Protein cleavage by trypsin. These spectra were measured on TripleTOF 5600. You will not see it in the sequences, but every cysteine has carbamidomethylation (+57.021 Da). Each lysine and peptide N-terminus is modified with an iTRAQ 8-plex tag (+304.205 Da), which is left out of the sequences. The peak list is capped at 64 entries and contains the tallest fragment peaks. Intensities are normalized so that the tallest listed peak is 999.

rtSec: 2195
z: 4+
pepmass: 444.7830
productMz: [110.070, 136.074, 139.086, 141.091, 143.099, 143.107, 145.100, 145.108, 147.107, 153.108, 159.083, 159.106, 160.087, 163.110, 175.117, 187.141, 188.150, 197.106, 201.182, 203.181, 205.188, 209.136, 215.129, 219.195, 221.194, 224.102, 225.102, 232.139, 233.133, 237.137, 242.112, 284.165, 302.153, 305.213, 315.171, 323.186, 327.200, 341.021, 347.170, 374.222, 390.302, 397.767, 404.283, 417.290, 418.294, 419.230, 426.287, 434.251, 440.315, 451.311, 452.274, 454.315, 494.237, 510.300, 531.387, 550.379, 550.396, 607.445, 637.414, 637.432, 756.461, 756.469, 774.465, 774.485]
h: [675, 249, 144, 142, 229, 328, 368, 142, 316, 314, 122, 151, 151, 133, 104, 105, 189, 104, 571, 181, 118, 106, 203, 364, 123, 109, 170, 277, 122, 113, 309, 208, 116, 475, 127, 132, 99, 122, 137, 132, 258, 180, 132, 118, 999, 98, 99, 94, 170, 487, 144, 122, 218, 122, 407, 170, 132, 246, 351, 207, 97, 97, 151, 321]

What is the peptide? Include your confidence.
LLASTLVHSVK
ID confidence: confident, 99%

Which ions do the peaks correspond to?
451.311,y1 +K
550.379,y2 +V
637.414,y3 +S
774.485,y4 +H
418.294,b1 +L
531.387,b2 +L
756.469,y4-H2O
390.302,a1
110.070,imm H
305.213,cleaved tag

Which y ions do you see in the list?
y1, y2, y3 and y4.

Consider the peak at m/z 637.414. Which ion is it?
m/z 637.414, ion y3, the last 3 residues (SVK), charge 1+.

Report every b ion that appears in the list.
b1 and b2.